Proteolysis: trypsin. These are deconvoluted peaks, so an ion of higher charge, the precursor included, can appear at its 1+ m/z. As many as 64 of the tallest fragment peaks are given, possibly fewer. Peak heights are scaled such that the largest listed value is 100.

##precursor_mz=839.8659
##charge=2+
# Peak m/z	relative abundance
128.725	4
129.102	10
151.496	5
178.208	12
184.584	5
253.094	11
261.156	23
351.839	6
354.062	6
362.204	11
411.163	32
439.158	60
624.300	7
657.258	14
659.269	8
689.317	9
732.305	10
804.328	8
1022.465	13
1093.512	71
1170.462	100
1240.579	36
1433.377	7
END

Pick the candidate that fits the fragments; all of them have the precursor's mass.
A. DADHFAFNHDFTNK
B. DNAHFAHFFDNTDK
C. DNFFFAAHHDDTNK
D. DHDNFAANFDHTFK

A. In terms of matched b and y ions, the counts are 12 for A, 0 for B, 3 for C and 1 for D.

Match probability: 99%
Ion assignments: 129.102 y1-H2O, 253.094 int DH, 261.156 y2, 362.204 y3, 411.163 a4, 439.158 b4, 624.300 y5, 657.258 b6, 659.269 b11(2+), 689.317 y11(2+), 804.328 b7, 1022.465 y8, 1093.512 y9, 1170.462 b10, 1240.579 y10